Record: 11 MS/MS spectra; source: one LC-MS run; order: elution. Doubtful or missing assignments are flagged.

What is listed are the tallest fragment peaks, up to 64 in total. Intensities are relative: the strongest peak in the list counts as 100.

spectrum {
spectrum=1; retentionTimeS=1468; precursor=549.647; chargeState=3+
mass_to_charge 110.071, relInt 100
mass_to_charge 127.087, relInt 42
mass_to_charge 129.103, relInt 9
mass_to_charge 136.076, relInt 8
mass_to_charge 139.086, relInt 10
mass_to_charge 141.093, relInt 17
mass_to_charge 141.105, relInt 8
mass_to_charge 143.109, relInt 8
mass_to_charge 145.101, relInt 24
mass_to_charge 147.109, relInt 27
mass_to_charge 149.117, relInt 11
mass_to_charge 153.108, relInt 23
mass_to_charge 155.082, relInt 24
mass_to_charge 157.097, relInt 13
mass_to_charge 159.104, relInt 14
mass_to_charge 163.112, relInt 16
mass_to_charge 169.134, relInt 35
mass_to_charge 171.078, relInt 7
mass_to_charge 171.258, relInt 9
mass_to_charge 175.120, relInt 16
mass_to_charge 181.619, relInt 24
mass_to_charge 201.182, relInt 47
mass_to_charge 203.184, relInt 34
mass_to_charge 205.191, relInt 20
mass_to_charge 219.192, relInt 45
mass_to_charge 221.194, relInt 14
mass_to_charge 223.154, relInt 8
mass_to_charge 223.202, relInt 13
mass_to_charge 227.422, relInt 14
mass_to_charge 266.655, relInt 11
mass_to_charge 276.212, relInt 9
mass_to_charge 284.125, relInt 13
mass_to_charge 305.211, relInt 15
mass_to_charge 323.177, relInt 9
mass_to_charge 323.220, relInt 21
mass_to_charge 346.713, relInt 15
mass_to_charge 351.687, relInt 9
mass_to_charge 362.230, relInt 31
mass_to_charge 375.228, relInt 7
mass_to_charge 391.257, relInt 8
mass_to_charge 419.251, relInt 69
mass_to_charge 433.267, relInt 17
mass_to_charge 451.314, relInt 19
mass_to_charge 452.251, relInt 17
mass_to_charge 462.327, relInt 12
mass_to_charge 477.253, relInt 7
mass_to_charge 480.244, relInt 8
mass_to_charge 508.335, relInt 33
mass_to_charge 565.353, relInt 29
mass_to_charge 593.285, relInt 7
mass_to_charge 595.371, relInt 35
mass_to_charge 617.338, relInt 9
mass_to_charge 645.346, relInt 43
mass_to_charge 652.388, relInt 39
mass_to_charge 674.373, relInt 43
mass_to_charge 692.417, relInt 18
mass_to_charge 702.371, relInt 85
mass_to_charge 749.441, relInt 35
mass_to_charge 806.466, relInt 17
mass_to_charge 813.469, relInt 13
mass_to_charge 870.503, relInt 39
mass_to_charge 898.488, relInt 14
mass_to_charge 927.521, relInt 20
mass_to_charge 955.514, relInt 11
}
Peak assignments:
y1 451.314
y3 595.371
y4 692.417
y4 2+ 346.713
b1 362.230
b2 477.253
b5 702.371
b8 955.514
a5 674.373
whole tag 305.211
Peptide: (itraq8)-GDPGAVGPPGSK(itraq8), 60%; else (itraq8)-GDPAGVGPPGSK(itraq8), 5%
The peaks leave doubt about the order of one residue pair.

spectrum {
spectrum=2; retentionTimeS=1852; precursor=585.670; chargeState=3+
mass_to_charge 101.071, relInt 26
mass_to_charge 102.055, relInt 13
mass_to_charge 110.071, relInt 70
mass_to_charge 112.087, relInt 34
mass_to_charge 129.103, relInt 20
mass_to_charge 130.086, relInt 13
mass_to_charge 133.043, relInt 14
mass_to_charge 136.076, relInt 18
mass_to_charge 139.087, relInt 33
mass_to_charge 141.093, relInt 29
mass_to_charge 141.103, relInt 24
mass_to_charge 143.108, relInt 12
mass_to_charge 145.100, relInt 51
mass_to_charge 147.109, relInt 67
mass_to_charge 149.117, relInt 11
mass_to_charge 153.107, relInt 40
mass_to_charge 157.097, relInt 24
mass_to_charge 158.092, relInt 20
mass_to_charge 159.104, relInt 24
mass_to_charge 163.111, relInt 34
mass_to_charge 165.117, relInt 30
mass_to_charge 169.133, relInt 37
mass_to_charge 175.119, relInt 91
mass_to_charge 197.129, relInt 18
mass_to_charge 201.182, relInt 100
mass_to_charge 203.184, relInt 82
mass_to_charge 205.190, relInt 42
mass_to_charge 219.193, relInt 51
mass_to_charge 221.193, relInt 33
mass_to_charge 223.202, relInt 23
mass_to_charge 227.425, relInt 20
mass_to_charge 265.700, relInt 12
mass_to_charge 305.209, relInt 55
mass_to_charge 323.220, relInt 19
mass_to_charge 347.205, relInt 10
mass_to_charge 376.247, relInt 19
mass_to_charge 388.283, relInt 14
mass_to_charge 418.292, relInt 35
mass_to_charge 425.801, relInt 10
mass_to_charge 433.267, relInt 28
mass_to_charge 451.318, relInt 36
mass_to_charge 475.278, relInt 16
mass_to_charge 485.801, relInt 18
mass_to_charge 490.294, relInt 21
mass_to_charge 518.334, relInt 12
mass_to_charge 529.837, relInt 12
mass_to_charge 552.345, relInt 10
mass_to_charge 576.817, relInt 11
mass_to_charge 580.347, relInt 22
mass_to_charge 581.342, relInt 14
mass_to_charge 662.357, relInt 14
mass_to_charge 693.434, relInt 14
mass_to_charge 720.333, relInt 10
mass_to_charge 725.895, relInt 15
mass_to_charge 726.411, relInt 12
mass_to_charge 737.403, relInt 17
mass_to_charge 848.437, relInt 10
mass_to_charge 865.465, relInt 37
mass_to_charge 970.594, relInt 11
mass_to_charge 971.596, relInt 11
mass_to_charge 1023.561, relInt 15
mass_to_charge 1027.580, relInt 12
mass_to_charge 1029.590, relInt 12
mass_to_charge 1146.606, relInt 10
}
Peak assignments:
y1 175.119
y5 720.333
y6 2+ 576.817
b1 376.247
b2 490.294
b4 2+ 518.334
y1-NH3 158.092
Imm-E 102.055
Imm-R-NH3 112.087
Peptide: (itraq8)-ANLK(itraq8)WETER, 75%

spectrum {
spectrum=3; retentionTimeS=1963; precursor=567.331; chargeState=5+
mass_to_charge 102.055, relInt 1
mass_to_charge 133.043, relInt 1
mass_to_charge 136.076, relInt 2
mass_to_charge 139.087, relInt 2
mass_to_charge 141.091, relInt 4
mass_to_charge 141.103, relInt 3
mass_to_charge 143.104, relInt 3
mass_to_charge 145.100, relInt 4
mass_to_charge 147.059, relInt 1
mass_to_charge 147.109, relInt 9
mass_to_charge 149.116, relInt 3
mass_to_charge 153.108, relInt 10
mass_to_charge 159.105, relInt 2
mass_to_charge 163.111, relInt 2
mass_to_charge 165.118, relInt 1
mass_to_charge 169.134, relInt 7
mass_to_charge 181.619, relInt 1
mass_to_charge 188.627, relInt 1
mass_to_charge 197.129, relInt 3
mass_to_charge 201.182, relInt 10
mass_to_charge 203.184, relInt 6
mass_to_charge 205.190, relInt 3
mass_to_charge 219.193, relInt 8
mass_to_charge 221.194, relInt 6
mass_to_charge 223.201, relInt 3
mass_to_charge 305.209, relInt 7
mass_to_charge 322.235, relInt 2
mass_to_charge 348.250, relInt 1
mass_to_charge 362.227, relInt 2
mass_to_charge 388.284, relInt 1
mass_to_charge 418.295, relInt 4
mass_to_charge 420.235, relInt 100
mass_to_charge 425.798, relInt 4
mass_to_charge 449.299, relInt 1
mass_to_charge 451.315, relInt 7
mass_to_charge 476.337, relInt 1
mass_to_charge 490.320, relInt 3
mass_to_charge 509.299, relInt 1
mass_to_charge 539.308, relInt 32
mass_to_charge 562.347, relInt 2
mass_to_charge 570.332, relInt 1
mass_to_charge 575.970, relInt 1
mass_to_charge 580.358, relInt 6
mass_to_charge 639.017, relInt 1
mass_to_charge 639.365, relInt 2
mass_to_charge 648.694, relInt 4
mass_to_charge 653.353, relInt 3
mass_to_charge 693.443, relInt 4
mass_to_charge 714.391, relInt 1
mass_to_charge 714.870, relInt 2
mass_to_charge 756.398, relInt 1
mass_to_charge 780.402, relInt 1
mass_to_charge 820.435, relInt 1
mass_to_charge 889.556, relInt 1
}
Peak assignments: nothing assigned
Peptide: not identified

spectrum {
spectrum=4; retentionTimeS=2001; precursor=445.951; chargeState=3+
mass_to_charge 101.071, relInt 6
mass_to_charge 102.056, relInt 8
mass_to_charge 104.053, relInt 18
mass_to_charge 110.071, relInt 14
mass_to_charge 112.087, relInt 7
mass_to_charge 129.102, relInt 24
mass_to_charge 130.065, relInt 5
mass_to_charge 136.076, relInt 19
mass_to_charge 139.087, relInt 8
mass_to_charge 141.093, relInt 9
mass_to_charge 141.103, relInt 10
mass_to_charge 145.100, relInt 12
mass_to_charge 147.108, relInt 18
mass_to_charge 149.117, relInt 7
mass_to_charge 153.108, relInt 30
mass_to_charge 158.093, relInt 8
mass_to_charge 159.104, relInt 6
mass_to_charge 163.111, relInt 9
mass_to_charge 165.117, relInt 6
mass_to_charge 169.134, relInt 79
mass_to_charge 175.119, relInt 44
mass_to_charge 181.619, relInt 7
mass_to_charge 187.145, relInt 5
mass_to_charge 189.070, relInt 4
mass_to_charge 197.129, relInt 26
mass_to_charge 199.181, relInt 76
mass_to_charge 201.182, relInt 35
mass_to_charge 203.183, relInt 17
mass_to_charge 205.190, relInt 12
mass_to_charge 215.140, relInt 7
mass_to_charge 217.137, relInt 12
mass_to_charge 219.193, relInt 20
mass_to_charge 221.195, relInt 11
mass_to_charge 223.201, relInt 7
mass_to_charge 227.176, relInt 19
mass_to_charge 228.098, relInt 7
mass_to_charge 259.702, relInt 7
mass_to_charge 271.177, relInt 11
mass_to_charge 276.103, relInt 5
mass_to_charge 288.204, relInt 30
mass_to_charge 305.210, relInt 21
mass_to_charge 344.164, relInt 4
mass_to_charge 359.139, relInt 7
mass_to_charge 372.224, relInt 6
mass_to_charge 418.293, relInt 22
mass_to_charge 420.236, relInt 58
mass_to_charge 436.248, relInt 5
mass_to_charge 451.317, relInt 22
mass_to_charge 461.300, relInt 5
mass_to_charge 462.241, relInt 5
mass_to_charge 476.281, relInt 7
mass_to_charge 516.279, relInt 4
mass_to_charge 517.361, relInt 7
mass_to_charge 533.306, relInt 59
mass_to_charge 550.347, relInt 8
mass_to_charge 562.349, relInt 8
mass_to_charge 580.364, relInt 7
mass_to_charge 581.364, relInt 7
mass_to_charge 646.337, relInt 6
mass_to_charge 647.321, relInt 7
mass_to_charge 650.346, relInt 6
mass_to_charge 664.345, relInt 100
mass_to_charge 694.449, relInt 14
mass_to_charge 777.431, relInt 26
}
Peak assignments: nothing assigned
Peptide: no confident match

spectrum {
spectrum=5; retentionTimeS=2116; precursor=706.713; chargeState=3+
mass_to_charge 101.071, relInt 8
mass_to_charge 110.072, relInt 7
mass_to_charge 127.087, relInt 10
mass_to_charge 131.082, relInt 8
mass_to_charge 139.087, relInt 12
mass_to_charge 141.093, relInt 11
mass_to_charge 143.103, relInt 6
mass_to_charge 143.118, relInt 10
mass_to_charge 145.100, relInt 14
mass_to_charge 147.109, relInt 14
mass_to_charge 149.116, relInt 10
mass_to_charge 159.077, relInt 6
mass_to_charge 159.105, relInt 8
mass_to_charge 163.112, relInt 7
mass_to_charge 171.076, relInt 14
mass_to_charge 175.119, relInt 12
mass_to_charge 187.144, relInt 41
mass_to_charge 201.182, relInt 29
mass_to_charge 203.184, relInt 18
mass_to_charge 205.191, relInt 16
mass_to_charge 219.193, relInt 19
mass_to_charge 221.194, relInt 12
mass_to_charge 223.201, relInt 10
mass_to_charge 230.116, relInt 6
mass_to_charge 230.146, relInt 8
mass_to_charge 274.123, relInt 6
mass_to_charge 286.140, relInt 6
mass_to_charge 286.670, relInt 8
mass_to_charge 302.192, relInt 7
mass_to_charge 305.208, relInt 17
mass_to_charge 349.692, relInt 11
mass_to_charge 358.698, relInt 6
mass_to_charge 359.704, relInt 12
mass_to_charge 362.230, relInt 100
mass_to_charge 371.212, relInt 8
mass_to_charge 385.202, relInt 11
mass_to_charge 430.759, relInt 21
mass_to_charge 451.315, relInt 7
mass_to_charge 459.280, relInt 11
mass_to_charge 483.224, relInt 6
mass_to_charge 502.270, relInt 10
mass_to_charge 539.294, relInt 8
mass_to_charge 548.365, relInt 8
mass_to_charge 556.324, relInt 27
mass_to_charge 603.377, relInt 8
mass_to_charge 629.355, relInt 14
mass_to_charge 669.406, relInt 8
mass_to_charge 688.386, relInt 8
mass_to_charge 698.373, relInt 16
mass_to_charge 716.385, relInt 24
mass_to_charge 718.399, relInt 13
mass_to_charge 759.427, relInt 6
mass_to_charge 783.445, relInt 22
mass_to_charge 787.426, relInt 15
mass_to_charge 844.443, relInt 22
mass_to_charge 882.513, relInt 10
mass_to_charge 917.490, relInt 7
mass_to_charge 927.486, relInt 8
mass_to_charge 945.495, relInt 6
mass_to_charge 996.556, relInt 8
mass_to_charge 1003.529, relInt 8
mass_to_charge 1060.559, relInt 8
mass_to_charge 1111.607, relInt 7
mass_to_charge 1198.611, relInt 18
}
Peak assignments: nothing assigned
Peptide: no confident match

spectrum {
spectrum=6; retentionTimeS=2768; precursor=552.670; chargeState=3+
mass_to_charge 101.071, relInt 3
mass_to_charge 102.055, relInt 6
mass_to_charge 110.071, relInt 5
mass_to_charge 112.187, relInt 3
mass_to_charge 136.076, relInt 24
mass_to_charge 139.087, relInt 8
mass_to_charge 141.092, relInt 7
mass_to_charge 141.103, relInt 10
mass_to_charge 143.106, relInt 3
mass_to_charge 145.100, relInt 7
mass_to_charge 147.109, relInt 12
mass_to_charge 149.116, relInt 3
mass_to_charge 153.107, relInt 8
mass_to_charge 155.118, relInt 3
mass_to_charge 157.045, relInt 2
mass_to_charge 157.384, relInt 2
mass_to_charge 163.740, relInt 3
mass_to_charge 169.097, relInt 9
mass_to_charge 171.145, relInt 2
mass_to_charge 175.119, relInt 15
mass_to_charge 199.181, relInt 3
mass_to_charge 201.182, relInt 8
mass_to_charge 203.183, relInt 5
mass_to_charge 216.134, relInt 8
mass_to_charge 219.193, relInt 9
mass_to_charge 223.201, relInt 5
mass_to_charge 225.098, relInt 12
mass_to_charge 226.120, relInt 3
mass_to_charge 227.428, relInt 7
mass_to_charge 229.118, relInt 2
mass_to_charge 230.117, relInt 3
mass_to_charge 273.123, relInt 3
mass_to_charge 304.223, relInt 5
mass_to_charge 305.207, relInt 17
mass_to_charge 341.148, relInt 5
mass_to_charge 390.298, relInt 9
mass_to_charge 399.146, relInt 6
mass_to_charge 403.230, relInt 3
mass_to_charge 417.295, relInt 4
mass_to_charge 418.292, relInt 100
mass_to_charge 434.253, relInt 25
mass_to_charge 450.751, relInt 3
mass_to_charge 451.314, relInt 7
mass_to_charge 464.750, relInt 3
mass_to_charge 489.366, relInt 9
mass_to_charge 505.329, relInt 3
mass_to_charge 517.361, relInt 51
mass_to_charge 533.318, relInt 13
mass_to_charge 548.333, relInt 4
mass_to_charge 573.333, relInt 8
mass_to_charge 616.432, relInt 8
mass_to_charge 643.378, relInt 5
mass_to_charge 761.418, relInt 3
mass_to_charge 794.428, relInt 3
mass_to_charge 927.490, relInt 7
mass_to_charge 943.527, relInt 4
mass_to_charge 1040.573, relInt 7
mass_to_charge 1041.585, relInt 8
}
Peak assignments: nothing assigned
Peptide: unassigned

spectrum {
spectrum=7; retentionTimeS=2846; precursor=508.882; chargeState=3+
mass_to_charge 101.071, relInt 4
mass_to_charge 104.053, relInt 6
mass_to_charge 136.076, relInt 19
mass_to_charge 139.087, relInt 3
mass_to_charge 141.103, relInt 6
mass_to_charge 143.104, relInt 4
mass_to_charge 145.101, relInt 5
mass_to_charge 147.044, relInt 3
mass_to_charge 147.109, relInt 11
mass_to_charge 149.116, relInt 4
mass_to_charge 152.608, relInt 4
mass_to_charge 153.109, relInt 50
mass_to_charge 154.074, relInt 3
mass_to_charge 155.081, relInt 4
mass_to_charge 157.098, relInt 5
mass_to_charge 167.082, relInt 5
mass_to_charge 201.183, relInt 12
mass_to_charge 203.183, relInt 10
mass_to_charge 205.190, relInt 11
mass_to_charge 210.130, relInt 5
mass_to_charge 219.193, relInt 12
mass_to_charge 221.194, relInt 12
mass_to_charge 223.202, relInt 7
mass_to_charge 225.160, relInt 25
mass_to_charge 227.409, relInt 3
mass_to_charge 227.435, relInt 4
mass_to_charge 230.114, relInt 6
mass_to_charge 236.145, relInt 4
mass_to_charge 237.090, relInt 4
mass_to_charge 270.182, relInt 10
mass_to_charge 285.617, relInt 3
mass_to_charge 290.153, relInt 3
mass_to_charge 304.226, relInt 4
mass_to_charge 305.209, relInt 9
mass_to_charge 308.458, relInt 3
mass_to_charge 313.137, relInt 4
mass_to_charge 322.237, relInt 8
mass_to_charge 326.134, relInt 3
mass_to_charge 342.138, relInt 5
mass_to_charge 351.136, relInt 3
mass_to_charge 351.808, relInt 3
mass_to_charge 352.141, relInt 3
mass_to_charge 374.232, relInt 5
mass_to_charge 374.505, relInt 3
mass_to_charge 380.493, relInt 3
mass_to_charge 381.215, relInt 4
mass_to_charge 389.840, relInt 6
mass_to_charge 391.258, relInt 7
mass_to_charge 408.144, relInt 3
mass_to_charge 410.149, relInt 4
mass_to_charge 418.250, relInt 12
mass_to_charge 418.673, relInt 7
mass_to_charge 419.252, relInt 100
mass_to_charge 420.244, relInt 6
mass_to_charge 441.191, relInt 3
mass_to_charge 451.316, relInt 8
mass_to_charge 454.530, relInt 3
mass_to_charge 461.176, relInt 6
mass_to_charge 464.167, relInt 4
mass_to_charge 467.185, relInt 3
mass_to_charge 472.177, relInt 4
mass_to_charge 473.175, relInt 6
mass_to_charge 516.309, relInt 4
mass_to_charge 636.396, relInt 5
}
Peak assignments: nothing assigned
Peptide: no peptide assigned

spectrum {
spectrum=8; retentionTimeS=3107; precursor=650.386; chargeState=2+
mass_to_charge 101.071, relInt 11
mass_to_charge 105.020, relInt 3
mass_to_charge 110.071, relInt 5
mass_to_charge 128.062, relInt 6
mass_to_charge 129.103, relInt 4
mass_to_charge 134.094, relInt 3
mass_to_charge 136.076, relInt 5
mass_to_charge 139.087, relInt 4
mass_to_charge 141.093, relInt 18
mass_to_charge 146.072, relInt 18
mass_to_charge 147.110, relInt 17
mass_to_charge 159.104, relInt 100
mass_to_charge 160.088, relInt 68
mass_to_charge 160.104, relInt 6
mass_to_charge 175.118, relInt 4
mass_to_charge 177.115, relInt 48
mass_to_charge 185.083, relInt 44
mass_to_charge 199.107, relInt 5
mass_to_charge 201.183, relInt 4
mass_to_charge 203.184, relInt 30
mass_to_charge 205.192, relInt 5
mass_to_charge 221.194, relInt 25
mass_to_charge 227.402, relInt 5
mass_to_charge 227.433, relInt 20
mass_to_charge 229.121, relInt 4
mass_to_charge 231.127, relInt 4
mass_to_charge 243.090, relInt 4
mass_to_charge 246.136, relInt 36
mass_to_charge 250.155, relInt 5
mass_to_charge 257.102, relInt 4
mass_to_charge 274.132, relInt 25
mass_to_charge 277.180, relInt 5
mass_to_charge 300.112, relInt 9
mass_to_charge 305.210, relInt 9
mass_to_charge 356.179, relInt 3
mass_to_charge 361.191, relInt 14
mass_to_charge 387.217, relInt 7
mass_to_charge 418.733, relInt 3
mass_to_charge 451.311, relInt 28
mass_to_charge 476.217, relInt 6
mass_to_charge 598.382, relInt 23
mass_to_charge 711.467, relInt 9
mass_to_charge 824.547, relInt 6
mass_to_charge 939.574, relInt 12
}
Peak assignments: nothing assigned
Peptide: unidentified

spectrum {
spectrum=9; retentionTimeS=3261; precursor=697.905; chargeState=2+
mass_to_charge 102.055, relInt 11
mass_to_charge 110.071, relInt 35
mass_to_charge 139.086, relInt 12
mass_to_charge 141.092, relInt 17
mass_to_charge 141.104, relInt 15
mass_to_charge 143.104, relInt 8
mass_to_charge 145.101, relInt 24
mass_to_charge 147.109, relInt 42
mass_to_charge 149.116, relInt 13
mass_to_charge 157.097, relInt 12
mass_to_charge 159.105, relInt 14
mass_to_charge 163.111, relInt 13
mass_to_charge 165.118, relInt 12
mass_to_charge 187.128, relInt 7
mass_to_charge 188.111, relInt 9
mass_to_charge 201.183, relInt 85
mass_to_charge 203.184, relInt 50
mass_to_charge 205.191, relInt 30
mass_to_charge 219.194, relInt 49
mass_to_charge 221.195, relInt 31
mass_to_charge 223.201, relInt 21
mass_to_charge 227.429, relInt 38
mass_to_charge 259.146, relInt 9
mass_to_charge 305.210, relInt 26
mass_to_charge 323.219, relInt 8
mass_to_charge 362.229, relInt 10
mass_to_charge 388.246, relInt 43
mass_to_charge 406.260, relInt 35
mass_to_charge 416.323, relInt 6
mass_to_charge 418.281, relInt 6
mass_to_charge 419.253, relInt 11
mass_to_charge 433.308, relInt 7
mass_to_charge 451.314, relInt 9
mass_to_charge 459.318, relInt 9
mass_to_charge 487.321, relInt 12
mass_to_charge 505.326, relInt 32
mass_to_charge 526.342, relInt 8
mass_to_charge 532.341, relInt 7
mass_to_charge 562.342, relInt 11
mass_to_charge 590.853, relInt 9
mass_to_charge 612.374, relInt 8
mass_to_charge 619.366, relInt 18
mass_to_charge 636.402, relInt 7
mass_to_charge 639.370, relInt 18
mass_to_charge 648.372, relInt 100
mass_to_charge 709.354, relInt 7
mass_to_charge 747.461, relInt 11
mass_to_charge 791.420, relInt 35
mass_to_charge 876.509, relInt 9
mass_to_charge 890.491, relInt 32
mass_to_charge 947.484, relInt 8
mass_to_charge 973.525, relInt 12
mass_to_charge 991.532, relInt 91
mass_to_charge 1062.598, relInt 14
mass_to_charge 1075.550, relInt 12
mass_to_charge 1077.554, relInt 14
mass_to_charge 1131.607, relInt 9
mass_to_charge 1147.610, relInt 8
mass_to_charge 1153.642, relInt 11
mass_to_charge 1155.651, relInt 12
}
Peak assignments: nothing assigned
Peptide: no confident match

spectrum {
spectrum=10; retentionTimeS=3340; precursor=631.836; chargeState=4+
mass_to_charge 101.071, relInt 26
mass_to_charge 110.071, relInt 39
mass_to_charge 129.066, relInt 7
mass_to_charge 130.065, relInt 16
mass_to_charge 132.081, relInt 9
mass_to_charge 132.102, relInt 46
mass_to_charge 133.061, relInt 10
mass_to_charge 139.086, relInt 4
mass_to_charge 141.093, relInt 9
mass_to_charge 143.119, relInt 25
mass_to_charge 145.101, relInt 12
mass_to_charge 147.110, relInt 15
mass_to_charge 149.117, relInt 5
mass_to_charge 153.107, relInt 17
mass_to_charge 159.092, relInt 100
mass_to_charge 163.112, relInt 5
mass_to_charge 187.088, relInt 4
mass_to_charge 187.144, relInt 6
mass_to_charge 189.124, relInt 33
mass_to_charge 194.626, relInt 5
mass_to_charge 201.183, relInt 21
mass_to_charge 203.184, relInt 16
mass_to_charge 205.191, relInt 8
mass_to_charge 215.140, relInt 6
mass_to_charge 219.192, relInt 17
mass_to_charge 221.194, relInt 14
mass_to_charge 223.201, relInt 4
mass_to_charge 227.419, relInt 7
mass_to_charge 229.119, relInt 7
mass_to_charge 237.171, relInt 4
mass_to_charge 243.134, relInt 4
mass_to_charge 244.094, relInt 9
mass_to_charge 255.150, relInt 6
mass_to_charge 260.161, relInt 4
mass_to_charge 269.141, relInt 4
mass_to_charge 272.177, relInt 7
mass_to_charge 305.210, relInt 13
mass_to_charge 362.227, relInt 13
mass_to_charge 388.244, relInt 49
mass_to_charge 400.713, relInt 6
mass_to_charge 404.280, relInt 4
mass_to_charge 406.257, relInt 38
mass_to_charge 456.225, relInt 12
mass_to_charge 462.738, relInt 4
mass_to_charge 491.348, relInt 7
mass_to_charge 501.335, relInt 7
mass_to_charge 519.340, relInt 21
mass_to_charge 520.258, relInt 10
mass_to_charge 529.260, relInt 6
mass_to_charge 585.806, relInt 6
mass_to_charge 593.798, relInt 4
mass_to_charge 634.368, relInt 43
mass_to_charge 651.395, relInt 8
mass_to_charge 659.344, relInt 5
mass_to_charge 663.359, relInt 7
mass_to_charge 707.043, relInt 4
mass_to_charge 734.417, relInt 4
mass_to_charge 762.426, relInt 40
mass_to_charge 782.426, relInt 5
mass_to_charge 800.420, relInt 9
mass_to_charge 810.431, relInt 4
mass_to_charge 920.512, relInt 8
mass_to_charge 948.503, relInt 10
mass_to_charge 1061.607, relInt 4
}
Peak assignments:
y1 132.102
y2 189.124
y3 260.161
y15 3+ 707.043
b1 406.257
b2 519.340
b3 634.368
b4 762.426
b5 948.503
b6 1061.607
y9-NH3 2+ 659.344
b2-H2O 501.335
a2 491.348
a5 920.512
AG internal 129.066
LE-CO internal 215.140
LD internal 229.119
LE internal 243.134
DQ internal 244.094
K(itraq8)DD internal 663.359
HK(itraq8)DD internal 800.420
K(itraq8)DDF internal 810.431
Imm-Q 101.071
Imm-H 110.071
Imm-W 159.092
whole tag 305.210
Peptide: (itraq8)-TLDQWLEQHK(itraq8)DDFAGL, 95%
Intensity explained: 57%
Protein's organism: Capra hircus

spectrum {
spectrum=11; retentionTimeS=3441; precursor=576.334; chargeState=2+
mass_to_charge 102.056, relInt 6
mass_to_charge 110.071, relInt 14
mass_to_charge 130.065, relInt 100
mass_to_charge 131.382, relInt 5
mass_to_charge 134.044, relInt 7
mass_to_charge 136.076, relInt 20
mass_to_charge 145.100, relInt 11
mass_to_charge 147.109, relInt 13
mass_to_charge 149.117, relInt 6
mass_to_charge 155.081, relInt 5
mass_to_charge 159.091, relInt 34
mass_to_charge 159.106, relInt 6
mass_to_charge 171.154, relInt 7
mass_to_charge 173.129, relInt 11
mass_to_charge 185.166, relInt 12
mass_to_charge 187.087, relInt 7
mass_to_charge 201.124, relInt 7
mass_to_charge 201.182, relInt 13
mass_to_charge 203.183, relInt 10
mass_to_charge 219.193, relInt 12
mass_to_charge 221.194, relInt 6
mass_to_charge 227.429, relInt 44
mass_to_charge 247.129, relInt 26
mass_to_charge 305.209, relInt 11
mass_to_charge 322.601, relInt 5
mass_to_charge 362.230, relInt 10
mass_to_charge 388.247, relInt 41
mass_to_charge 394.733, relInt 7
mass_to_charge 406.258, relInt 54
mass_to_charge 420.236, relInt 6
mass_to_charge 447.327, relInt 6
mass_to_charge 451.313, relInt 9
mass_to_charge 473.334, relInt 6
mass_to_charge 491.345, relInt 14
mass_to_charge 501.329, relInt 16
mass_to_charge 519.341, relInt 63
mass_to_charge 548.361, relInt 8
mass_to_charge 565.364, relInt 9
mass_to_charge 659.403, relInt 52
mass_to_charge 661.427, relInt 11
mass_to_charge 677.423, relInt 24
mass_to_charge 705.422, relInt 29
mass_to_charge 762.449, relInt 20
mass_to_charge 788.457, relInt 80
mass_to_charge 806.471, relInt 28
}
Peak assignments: nothing assigned
Peptide: no confident match

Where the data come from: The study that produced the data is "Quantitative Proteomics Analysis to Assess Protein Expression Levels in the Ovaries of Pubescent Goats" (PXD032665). The sample analysed here came from Capra hircus. Sample conditions: strain: Anhui white goat; material: ovary; itraq mix: prepubertal and pubertal ovaries. The proteins were cleaved with trypsin. Instrument of acquisition: Q Exactive HF.